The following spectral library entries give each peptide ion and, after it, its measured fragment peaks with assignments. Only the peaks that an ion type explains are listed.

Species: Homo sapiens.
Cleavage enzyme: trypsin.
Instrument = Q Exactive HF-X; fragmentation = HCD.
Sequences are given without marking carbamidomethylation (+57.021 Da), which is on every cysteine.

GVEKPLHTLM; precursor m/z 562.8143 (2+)
102.056[8] [immonium E]
110.072[37] [immonium H]
129.103[100] [a2]
150.059[8] [y1]
157.098[22] [b2]
258.146[23] [a3]
263.143[15] [y2]
286.142[71] [b3]
348.205[6] [internal-PLH]
381.221[20] [b7(2+)]
422.740[31] [b8-H2O(2+)]
431.746[21] [b8(2+)]
465.284[9] [internal-LHTL]
534.308[10] [y9(2+)]
553.806[8] [prec-H2O(2+)]
761.432[7] [b7]
Match confidence: probable, 95%

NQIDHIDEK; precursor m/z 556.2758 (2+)
101.072[49] [immonium Q]
102.056[11] [immonium E]
110.072[16] [immonium H]
129.103[65] [y1-H2O]
130.087[23] [y1-NH3]
147.114[44] [y1]
226.084[54] [b2-NH3]
243.110[100] [b2]
258.146[86] [y2-H2O]
276.157[72] [y2]
356.194[14] [b3]
366.179[34] [internal-IDH]
391.187[29] [y3]
479.268[12] [internal-IDHI]
490.247[10] [y8-H2O(2+)]
490.741[23] [y8-NH3(2+)]
547.766[11] [prec-NH3(2+)]
608.279[13] [b5]
641.329[25] [y5]
704.339[13] [b6-NH3]
756.357[52] [y6]
819.369[10] [b7-NH3]
836.394[34] [b7]
869.444[57] [y7]
Match confidence: secure, 99%